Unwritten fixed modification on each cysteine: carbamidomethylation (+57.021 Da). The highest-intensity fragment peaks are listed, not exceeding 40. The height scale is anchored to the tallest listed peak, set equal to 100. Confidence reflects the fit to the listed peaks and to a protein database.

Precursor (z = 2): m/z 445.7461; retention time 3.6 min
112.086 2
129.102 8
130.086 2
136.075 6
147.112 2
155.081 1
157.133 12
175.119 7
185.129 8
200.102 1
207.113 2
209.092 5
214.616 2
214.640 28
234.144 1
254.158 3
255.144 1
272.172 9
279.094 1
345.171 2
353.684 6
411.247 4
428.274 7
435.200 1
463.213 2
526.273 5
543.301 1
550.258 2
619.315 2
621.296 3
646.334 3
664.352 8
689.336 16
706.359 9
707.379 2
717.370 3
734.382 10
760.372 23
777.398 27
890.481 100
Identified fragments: 175.119: y1, 272.172: y2, 428.274: y3, 543.301: y4, 706.359: y5, 353.684: y5++, 777.398: y6, 185.129: b2, 463.213: b4, 619.315: b5, 254.158: y2-H2O, 255.144: y2-NH3, 411.247: y3-NH3, 526.273: y4-NH3, 689.336: y5-NH3, 345.171: y5-NH3++, 760.372: y6-NH3, 157.133: a2, 890.481: p, 435.200: YDR internal, 112.086: imm. R-NH3, 136.075: imm. Y
ID: IAYDRPR
ID confidence: 99%
Elemental formula: C39H63N13O11
Calculated monoisotopic mass: 889.4770 Da
Precursor mass error: +0.7 ppm
Intensity explained: 75%
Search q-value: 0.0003
Neutral mass: 889.478 Da

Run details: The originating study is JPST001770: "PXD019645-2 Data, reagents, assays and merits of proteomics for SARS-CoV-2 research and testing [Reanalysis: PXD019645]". Protease used: trypsin. MS instrument: Orbitrap Fusion Lumos.